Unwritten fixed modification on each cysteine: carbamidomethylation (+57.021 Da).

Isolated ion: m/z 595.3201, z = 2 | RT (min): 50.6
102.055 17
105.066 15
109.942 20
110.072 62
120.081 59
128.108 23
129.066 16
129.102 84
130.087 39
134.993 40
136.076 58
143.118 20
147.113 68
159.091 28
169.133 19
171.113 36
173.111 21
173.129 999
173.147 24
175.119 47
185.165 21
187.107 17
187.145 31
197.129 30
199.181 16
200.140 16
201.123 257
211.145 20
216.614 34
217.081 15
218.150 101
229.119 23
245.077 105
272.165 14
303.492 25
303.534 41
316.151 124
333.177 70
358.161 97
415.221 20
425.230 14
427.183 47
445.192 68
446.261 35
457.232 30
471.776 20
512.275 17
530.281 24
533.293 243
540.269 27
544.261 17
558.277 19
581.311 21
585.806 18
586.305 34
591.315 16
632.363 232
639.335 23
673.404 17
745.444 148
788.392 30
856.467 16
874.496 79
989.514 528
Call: SIDELVSLDAK
Probability: 99%
PTMs: none | Precursor error: +1.6 ppm | Intensity explained: 79% | Bonds covered: 9 of 10 | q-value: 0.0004 | Protein: Probable manganese-dependent inorganic pyrophosphatase (ppaC, A0ABT6TGX4) | Precursor neutral mass: 1188.626 Da | Stretches of unproven order: S1-I2
Annotated peaks:
* 147.113 = y1
* 218.150 = y2
* 333.177 = y3
* 446.261 = y4
* 533.293 = y5
* 632.363 = y6
* 745.444 = y7
* 874.496 = y8
* 989.514 = y9
* 201.123 = b2
* 316.151 = b3
* 445.192 = b4
* 558.277 = b5
* 129.102 = y1-H2O
* 130.087 = y1-NH3
* 200.140 = y2-H2O
* 427.183 = b4-H2O
* 540.269 = b5-H2O
* 639.335 = b6-H2O
* 173.129 = a2
* 530.281 = a5
* 187.107 = VS internal
* 217.081 = DE-CO internal
* 229.119 = ID internal
* 245.077 = DE internal
* 358.161 = IDE internal
* 415.221 = VSLD internal
* 457.232 = DELV internal
* 102.055 = immonium E

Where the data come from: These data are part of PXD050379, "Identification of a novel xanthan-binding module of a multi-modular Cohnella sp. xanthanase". Species of origin: Cohnella sp. Sample details: strain: 56 VKM B-36720; genome: JAZDQE000000000; material: culture supernatant (secretome); extract: in-gel tryptic digest. Cleaved with trypsin. Fragmentation by HCD; spectra measured on Q Exactive HF.